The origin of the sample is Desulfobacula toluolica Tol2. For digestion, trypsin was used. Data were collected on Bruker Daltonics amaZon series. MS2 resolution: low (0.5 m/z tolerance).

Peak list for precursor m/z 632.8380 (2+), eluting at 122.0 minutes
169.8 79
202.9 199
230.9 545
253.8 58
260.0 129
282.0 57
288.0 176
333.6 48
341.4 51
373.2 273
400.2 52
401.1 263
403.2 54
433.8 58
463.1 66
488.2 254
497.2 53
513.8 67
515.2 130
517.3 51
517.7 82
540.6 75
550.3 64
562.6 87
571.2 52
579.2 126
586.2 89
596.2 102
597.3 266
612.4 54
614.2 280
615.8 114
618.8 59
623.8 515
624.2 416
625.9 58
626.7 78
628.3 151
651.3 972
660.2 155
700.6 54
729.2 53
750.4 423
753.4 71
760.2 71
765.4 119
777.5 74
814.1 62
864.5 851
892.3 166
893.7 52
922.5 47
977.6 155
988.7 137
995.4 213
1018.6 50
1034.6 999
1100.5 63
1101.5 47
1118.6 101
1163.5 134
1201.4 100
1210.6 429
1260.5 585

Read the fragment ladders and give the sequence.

Converting the precursor at m/z 632.8380 (2+) to neutral mass gives 1263.661 Da.

y ions in order from the C-terminus, measured from water plus a proton (19.018):
y(n) 373.2: +354.2 = a gap that this step does not resolve
y(n) 488.2: +115.0 = D
y(n) 651.3: +163.1 = Y
y(n) 750.4: +99.1 = V
y(n) 864.5: +114.1 = N
y(n) 977.6: +113.1 = L/I
y(n) 1034.6: +57.0 = G
y(n) 1163.5: +128.9 = E
From the end of the y ladder to the whole peptide (MH+): 101.2 = T

b ladder from the N-terminus, baseline proton = 1.007:
b2 230.9: +229.9 = possibly D + D, or E + T, or M + V
b3 288.0: +57.1 = G
b4 401.1: +113.1 = L/I
b5 515.2: +114.1 = N
b6 614.2: +99.0 = V
b7 777.5: +163.3 = Y
b8 892.3: +114.8 = D
b10 1118.6: +226.3 = possibly E + P, or L/I + L/I
From the last b ion to the whole peptide (MH+ - H2O): 128.1 = K/Q

These steps get as far as TEGLNVYD(226.3 Da)(K/Q), leaving the gaps open. Any L could be I.

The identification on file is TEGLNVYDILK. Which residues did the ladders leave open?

Gap 226.3 -> IL (226.168)
The peptide's calculated mass is 1263.671 Da.

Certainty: 99%
Identified fragments:
ion	m/z
y9	1034.6
y5	651.3
y7	864.5
b2	230.9
p-H2O(2+)	623.8
y6	750.4
b6	614.2
y3	373.2
b6-NH3	597.3
b4	401.1
y4	488.2
a2	202.9
b3	288.0
b8	892.3
y8	977.6
y10	1163.5
b5	515.2
y2 or a3	260.0
b6-H2O	596.2
b10	1118.6
a6	586.2
y9(2+)	517.7
b7	777.5
b7-NH3	760.2
b10-H2O	1100.5
b5-H2O	497.2